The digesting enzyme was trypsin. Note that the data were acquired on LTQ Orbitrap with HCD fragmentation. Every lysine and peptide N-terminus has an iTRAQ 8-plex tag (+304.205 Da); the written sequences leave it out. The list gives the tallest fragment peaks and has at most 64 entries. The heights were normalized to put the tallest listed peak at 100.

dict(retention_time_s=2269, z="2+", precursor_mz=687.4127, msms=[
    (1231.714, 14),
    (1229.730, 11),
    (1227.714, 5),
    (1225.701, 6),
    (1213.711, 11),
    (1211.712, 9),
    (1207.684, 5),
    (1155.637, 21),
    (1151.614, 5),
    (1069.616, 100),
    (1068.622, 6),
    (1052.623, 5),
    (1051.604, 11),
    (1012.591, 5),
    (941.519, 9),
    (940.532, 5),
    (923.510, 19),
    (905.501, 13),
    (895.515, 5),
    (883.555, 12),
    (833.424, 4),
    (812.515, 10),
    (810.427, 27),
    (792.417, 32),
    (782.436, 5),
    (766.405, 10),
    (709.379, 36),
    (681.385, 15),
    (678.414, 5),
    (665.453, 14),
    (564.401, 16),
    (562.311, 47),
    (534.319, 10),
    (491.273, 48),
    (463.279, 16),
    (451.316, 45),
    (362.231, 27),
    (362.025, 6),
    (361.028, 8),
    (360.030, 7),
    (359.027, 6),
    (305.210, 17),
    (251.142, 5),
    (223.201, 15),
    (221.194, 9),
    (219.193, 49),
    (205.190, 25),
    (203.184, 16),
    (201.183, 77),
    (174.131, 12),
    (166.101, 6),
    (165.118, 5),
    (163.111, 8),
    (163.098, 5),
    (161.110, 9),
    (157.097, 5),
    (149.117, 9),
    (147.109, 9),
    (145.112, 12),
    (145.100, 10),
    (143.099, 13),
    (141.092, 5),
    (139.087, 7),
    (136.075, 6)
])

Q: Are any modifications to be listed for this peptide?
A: Modifications to report: none.

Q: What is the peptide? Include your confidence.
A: GEAFTLK
Estimated confidence: firm

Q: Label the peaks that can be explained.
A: 451.316 [y1 +K], 564.401 [y2 +L], 665.453 [y3 +T], 812.515 [y4 +F], 883.555 [y5 +A], 1012.591 [y6 +E], 362.231 [b1 +G], 491.273 [b2 +E], 562.311 [b3 +A], 709.379 [b4 +F], 810.427 [b5 +T], 923.510 [b6 +L], 792.417 [b5-H2O], 905.501 [b6-H2O], 463.279 [a2], 534.319 [a3], 681.385 [a4], 782.436 [a5], 895.515 [a6], 678.414 [p-H2O++], 305.210 [cleaved tag]